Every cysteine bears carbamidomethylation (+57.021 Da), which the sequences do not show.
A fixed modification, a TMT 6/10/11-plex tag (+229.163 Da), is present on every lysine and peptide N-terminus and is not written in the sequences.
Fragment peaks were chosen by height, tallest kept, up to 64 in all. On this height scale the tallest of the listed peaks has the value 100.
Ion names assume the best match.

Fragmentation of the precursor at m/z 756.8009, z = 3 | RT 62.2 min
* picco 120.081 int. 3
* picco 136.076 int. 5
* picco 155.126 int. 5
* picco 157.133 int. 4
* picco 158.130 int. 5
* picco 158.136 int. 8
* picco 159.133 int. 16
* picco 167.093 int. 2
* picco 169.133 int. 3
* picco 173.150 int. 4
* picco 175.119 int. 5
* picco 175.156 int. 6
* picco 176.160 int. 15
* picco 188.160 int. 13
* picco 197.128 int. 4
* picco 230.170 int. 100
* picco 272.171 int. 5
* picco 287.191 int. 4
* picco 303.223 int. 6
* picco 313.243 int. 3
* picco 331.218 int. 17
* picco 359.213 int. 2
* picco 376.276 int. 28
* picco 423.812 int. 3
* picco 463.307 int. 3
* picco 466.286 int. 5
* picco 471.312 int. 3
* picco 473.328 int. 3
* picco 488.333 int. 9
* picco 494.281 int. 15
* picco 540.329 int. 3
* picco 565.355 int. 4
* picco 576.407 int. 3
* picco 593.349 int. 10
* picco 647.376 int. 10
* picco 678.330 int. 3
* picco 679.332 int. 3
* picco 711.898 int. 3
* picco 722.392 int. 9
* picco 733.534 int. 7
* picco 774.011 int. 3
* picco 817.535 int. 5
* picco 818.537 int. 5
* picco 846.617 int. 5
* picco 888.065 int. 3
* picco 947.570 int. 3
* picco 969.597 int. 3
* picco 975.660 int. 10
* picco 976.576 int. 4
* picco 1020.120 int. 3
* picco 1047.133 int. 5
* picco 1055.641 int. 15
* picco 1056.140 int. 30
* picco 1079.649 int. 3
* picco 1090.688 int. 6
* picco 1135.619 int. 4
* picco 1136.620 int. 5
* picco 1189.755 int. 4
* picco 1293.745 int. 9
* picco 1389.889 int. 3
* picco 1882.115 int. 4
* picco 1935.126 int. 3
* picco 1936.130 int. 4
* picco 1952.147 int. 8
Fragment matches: 376.28 is y1; 733.53 is y2; 846.62 is y3; 423.81 is y3++; 975.66 is y4; 488.33 is y4++; 1090.69 is y5; 1189.76 is y6; 774.01 is y7++; 888.07 is y9++; 969.60 is y10++; 331.22 is b1; 494.28 is b2; 593.35 is b3; 722.39 is b4; 1079.65 is b5; 540.33 is b5++; 1293.75 is b7; 647.38 is b7++; 711.90 is b8++; 303.22 is a1; 466.29 is a2; 565.36 is a3; 136.08 is immonium Y; 230.17 is whole tag
Best hit: TYVEKVDELKK
Confidence: high, 99%
PTMs: only the fixed ones | Mass error: -4.6 ppm | Bonds covered: 10 of 10 | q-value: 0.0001 | From protein: Acyl-CoA-binding protein (Dbi, P31786) | Neutral mass: 2267.381 Da | Stretches of unproven order: none

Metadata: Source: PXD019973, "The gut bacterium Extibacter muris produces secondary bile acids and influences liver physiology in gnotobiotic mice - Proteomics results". The sample analysed here came from Mus musculus. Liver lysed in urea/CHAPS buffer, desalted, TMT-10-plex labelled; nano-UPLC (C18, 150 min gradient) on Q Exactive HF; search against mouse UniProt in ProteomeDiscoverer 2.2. Recorded for this sample: material: liver. Peptides were produced with trypsin as the protease. Instrument: Q Exactive HF.